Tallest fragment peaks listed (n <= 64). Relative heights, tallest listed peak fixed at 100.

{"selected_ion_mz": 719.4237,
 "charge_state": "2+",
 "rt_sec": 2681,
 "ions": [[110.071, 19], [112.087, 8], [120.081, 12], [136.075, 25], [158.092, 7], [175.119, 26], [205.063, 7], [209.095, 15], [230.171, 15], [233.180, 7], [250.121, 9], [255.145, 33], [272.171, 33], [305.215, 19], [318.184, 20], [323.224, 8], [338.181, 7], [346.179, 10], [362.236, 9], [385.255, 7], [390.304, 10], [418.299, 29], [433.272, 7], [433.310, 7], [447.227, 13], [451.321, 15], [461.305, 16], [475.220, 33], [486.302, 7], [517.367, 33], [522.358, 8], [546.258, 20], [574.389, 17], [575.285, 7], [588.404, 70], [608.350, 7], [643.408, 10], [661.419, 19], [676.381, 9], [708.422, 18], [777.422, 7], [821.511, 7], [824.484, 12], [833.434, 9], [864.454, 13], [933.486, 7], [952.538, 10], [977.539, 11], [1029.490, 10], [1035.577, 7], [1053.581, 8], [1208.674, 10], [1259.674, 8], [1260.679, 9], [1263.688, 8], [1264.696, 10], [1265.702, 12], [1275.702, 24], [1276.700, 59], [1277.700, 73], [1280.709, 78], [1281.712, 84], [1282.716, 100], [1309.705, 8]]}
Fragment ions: {"112.087": "immonium R-NH3", "136.075": "immonium Y", "158.092": "y1-NH3", "175.119": "y1", "255.145": "y2-NH3", "272.171": "y2", "305.215": "tag ion", "362.236": "b1", "385.255": "y3", "433.310": "a2", "461.305": "b2", "486.302": "y4", "574.389": "b3", "643.408": "b4-H2O", "661.419": "b4", "777.422": "y6", "824.484": "b5", "864.454": "y7", "952.538": "b6", "977.539": "y8", "1035.577": "b7-H2O", "1053.581": "b7"}
Proposed sequence: [+304.2071]-GVISYQTLPR
Match confidence: confident, 99%
Other contenders: none
PTMs: a TMTpro tag on the N-terminus; Chemical formula: C59[13C]7H109N15[15N]2O18; Precursor mass error: +1.1 ppm; Bonds covered: 9 of 9; From protein: Pleckstrin homology domain-containing family A member 5 (PLEKHA5, Q9HAU0); Protein positions: 432-441; Protein's organism: Homo sapiens; Order taken from the database: none

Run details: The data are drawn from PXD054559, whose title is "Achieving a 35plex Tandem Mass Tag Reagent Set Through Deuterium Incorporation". The sample was sourced from Homo sapiens. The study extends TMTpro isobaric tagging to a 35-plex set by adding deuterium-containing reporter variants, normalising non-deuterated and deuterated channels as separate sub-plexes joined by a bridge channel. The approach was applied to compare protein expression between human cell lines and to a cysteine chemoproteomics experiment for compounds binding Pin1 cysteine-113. Recorded for this sample: material: cells. Peptides were produced with trypsin as the protease. Frag. method: HCD.